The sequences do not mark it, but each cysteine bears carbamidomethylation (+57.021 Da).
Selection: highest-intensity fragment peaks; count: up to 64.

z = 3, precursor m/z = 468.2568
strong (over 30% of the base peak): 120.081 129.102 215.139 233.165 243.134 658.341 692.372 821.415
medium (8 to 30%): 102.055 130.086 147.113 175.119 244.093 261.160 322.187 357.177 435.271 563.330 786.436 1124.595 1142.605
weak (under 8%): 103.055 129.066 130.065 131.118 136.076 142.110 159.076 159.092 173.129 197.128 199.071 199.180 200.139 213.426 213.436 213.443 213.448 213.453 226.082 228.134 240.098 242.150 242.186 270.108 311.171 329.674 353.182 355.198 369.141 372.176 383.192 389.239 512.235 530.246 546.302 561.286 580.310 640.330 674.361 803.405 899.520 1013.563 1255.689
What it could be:
  FIENLKPGDLEK - very strong, 99%
Molecular formula: C64H103N15O20 | Monoisotopic mass: 1401.7504 Da | Precursor error: -1.3 ppm | Matched intensity: 48% | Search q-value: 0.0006
Fragment matches: imm(F) 120.081, y6 658.341, a2 233.165, y1-H2O 129.102, y1 147.113, y10 1142.605, y10-H2O 1124.595, imm(E) 102.055, internal IEN 357.177, y7 786.436, y1-NH3 130.086, b2 261.160, internal PGDLE 512.235, y3 389.239, y11 1255.689, y9 1013.563, y6-H2O 640.330, y8 899.520, internal PGD 270.108, internal PGDL 383.192, y5 561.286, y6++ 329.674

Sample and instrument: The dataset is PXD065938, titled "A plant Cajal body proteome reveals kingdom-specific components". The sample was taken from Nicotiana benthamiana. Sample conditions: material: leaf; extract: streptavidin-enriched biotinylated proteins; treatment: biotin labelling; method: Q Exactive HF, top7; pooled peak list. The digestion used trypsin. Fragment peaks have been charge-reduced to 1+ wherever their charge could be determined.